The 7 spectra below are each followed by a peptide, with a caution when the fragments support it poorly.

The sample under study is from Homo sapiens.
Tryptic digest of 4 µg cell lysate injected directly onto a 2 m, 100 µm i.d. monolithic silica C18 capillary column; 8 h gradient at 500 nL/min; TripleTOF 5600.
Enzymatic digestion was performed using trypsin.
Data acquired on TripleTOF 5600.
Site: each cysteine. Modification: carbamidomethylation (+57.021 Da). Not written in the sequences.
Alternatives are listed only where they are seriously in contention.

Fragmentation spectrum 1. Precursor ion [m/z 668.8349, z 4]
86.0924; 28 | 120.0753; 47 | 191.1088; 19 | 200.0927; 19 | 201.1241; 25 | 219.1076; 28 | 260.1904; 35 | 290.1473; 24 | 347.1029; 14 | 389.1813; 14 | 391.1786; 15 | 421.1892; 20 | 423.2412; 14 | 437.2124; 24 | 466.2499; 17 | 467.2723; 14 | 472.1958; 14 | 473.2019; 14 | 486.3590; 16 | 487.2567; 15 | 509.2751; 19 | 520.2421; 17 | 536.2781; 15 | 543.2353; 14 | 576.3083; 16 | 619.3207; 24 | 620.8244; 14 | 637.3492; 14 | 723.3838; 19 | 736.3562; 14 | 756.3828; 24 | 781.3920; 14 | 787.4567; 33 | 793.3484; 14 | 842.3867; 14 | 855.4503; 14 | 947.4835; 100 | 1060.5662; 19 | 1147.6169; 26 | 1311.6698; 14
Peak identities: 486.3590 is y4 | 787.4567 is y7 | 947.4835 is y8 | 1060.5662 is y9 | 1147.6169 is y10 | 290.1473 is b3 | 437.2124 is b4 | 536.2781 is b5 | 855.4503 is b8 | 619.3207 is b6-H2O | 347.1029 is internal-CGE
Proposed sequence: AFAFVTFADDQIAQSLCGEDLIIK - 90%
Elemental formula: C121H186N28O38S

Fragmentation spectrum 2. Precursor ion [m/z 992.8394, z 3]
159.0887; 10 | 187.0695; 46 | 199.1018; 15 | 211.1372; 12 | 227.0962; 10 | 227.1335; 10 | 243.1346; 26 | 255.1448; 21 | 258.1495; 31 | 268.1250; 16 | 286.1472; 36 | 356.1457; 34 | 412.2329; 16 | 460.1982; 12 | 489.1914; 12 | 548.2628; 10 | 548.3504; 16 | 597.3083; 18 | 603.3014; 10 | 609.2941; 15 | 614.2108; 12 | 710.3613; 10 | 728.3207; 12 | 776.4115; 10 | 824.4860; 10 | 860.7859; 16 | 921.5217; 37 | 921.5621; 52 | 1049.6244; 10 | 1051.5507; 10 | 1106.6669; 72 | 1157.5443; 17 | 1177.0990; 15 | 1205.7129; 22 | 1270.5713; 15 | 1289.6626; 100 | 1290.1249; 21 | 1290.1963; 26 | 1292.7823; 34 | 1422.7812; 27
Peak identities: 548.3504 is y4 | 921.5621 is y7 | 1106.6669 is y9 | 1292.7823 is y11 | 1289.6626 is y22++ | 187.0695 is b2 | 268.1250 is b3-H2O | 258.1495 is a3 | 243.1346 is internal-EI | 356.1457 is internal-PEE
Proposed sequence: GEVLPEEITEESLEESVGKPLYLIFR - 60%

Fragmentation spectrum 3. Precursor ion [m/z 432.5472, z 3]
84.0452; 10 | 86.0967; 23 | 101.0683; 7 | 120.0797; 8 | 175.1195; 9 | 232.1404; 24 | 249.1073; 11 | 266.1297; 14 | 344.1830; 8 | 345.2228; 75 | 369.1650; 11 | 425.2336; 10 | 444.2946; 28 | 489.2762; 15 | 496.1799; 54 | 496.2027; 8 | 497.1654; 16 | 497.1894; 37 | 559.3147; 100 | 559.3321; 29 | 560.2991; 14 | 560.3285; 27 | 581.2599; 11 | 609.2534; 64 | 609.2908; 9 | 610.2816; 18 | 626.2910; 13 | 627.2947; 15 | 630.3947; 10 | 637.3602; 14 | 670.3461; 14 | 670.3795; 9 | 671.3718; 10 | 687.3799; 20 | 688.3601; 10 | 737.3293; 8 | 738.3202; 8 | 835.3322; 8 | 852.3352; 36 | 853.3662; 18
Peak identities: 175.1195 is y1 | 232.1404 is y2 | 345.2228 is y3 | 444.2946 is y4 | 559.3147 is y5 | 687.3799 is y6 | 266.1297 is b2 | 496.1799 is b4 | 609.2534 is b5 | 737.3293 is b6 | 369.1650 is b6++ | 852.3352 is b7 | 670.3461 is y6-NH3 | 835.3322 is b7-NH3 | 84.0452 is imm Q-NH3 | 86.0967 is imm L/I
Proposed sequence: HQDDLQDVIGR - 99%
Elemental formula: C53H86N18O20

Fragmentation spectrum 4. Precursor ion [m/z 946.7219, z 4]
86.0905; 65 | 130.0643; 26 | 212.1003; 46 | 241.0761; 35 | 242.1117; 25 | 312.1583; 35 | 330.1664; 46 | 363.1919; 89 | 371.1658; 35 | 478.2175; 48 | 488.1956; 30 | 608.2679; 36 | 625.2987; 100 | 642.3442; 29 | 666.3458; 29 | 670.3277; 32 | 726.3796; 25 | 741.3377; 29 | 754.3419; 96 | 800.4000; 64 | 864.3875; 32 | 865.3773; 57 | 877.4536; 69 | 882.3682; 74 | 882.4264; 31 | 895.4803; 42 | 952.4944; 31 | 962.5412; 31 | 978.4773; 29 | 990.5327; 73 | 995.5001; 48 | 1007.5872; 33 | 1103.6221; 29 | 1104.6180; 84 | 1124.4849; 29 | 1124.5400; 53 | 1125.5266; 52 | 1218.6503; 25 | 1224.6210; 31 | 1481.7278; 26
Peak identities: 363.1919 is y3 | 478.2175 is y4 | 625.2987 is y5 | 754.3419 is y6 | 1124.5400 is y9 | 741.3377 is y12++ | 995.5001 is y26+++ | 330.1664 is b3 | 800.4000 is b7 | 895.4803 is b16++ | 608.2679 is y5-NH3 | 864.3875 is y7-H2O | 865.3773 is y7-NH3 | 312.1583 is b3-H2O
Proposed sequence: LSELEDLLPSRPEVPNIIGETEEVELQEFDSTR - 90%
Elemental formula: C164H263N41O61

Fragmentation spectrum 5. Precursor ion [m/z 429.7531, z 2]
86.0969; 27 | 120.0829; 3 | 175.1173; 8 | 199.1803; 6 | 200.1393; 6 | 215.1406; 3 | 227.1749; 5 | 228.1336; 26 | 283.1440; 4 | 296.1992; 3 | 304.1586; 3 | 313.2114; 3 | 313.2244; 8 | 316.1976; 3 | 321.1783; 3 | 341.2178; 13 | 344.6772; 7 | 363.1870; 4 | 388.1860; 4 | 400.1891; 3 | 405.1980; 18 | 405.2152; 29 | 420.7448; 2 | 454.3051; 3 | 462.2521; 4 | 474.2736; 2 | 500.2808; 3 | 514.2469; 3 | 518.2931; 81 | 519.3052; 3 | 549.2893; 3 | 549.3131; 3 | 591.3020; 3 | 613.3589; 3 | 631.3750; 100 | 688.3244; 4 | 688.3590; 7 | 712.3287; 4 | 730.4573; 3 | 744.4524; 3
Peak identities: 175.1173 is y1 | 304.1586 is y2 | 405.2152 is y3 | 518.2931 is y4 | 631.3750 is y5 | 316.1976 is y5++ | 744.4524 is y6 | 228.1336 is b3 | 341.2178 is b4 | 454.3051 is b5 | 388.1860 is y3-NH3 | 500.2808 is y4-H2O | 613.3589 is y5-H2O | 200.1393 is a3 | 313.2244 is a4 | 420.7448 is parent-H2O++ | 199.1803 is internal-IL-CO | 215.1406 is internal-IT | 227.1749 is internal-IL | 86.0969 is imm L/I
Proposed sequence: GGILITER - 99%
Elemental formula: C37H67N11O12

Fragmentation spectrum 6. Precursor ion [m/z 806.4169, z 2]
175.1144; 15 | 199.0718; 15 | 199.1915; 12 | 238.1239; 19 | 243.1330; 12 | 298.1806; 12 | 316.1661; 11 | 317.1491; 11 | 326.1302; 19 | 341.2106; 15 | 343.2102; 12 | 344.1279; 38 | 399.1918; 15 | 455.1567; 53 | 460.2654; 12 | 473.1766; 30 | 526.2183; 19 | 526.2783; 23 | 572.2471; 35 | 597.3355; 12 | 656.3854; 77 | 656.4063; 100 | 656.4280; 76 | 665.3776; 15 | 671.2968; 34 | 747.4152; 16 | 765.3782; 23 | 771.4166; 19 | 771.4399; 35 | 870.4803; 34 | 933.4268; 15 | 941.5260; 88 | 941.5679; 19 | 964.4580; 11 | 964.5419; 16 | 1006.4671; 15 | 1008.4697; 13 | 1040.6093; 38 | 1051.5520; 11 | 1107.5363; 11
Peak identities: 771.4166 is y6 | 1040.6093 is y8 | 572.2471 is b5
Proposed sequence: DWRGGRLENQKPR - 60%

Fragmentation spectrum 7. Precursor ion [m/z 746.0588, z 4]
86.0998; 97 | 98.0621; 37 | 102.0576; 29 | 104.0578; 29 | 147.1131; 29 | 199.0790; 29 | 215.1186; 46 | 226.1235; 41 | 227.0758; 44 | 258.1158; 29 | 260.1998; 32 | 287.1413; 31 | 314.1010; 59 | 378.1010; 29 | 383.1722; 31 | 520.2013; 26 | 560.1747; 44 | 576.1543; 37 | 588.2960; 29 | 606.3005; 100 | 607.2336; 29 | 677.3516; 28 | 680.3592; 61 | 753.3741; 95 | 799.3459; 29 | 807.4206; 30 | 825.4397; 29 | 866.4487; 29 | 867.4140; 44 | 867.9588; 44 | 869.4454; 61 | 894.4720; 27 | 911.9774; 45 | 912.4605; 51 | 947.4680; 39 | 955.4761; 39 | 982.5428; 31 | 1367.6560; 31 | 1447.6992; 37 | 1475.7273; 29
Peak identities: 147.1131 is y1 | 260.1998 is y2 | 606.3005 is y5 | 753.3741 is y6 | 866.4487 is y7 | 867.9588 is y14++ | 588.2960 is y5-H2O | 86.0998 is imm L/I
Proposed sequence: (+42.01)-MEDSM(+15.99)DMDM(+15.99)SPLRPQNYLFGCELK - 15% or (+42.01)-M(+15.99)EDSMDMDM(+15.99)SPLRPQNYLFGCELK - 15% or (+42.01)-MEDSM(+15.99)DM(+15.99)DMSPLRPQNYLFGCELK - 15% or (+42.01)-MEDSMDM(+15.99)DM(+15.99)SPLRPQNYLFGCELK - 15%